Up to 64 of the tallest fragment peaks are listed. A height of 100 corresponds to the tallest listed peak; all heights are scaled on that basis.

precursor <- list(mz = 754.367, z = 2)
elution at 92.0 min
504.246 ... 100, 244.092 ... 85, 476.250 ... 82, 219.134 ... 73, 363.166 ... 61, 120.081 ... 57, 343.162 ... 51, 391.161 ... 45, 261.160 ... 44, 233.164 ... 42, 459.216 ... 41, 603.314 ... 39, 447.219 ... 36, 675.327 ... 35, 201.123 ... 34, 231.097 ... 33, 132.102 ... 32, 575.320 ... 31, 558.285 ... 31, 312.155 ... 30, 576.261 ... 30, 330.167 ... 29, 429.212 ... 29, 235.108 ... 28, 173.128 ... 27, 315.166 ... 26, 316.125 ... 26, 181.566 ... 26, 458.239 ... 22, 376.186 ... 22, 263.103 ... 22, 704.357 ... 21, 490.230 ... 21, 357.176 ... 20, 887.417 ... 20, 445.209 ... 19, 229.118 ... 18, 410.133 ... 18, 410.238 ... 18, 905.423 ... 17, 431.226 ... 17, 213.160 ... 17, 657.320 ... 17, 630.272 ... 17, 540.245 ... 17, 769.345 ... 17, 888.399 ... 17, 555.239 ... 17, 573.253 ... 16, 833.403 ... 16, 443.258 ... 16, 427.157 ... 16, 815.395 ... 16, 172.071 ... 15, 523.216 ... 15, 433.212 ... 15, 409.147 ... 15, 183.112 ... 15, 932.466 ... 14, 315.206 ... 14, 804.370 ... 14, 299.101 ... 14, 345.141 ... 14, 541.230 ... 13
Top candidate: GADFLVTEVENGGSL
ID confidence: almost certain, 99%
Alternative assignments: n/a
PTMs: none | Formula: C65H102N16O25 | Monoisotopic mass: 1506.7202 Da | Share of listed intensity explained: 73% | Protein: Pyruvate kinase PKM (PKM, P14618) | Location: 189-203 | Precursor neutral mass: 1506.719 Da | Peptide ends: one end was not made by the enzyme | Order taken from the database: G1-D3, N11-G13
Ion assignments:
ion	m/z
b5	504.246
b3	244.092
a5	476.250
y2	219.134
a4	363.166
imm. F	120.081
internal VEN	343.162
b4	391.161
internal FL	261.160
internal FL-CO	233.164
b6	603.314
y5	447.219
y7	675.327
y2-H2O	201.123
internal TE	231.097
y1	132.102
a6	575.320
internal VTE-H2O	312.155
y6	576.261
internal VTE	330.167
y5-H2O	429.212
internal DF-CO	235.108
y4-H2O	315.166
internal NGGS	316.125
internal DFL	376.186
internal DF	263.103
b7	704.357
y9-H2O	887.417
internal EV	229.118
y9	905.423
internal LV	213.160
y7-H2O	657.320
y9-NH3	888.399
b8	833.403
b8-H2O	815.395
internal NG	172.071
b9	932.466
y8	804.370

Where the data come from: The sample was obtained from Homo sapiens. Proteins were proteolysed with chymotrypsin. MS instrument: Orbitrap Eclipse | fragmentation: HCD.